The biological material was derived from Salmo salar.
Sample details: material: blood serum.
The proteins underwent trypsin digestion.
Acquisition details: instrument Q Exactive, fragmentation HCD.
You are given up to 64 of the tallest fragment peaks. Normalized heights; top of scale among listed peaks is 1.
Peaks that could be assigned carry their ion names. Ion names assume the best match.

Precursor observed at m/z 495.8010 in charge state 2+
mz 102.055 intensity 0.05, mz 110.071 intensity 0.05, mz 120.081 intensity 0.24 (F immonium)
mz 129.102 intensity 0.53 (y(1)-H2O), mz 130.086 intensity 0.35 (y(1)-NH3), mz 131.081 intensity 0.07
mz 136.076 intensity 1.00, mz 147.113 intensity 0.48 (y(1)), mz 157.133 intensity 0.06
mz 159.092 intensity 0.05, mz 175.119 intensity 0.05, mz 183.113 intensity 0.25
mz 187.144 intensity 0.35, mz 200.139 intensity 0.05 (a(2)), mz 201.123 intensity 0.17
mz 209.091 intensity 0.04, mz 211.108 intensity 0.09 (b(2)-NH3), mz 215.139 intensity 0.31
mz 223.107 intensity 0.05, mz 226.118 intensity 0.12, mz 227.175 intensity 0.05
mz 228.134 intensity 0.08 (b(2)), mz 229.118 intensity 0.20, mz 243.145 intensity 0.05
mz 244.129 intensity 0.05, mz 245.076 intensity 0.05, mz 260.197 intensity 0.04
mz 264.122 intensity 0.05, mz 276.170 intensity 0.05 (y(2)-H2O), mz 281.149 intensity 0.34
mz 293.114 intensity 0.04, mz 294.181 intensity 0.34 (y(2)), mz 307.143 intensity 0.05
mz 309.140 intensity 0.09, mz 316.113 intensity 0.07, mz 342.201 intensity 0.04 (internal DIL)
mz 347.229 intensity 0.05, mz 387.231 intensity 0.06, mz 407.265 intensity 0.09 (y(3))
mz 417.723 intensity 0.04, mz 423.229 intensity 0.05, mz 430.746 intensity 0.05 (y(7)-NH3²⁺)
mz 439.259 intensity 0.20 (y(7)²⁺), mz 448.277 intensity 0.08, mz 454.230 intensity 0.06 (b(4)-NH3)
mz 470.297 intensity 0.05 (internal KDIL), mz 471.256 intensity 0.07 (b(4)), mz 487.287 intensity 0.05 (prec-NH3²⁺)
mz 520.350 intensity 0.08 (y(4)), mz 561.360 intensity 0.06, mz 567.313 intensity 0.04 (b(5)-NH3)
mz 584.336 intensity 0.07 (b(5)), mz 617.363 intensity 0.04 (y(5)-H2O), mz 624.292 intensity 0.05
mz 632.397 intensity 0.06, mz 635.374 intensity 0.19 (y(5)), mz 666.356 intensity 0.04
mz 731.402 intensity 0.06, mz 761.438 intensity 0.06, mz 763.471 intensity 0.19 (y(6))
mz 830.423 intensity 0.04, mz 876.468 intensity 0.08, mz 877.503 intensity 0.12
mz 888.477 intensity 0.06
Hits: {"LNKDILFK": "99%"}
PTMs: none
Precursor error: -3.5 ppm
Matched intensity: 43%
Backbone bonds with an ion: 7 of 7
From protein: LOW QUALITY PROTEIN: complement C3 (LOC106586139, A0A1S3PMF1)
Protein positions: 1186-1193
Measured neutral mass: 989.587 Da
Residues the ladder does not order: none